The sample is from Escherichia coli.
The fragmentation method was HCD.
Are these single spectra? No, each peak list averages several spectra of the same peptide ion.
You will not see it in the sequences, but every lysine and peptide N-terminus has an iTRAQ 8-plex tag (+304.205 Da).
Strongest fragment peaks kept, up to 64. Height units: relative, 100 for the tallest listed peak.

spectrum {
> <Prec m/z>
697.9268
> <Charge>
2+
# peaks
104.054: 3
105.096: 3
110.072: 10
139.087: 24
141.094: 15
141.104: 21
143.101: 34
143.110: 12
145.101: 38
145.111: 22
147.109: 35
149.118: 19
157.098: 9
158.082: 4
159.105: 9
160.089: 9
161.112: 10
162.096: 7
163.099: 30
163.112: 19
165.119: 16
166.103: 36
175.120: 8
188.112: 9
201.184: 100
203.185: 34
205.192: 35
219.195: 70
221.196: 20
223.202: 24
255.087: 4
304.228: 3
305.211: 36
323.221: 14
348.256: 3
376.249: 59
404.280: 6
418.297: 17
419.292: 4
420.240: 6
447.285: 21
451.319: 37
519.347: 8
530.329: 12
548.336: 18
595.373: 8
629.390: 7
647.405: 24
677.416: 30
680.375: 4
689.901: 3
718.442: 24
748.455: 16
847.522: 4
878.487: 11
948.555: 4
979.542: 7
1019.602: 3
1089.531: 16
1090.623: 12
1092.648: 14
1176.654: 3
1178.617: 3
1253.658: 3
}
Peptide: AATVAPEK
Confidence in the match: 0.99
Mods: only the fixed ones
Bond coverage: 6 of 7
Peak annotations: [(305.21, "cleaved tag"), (348.26, "a1+"), (376.25, "b1+"), (419.29, "a2+"), (447.29, "b2+"), (451.32, "y1+"), (530.33, "b3-H2O+"), (548.34, "b3+"), (629.39, "b4-H2O+"), (647.41, "b4+"), (677.42, "y3+"), (718.44, "b5+"), (748.46, "y4+"), (847.52, "y5+"), (1019.60, "y7+")]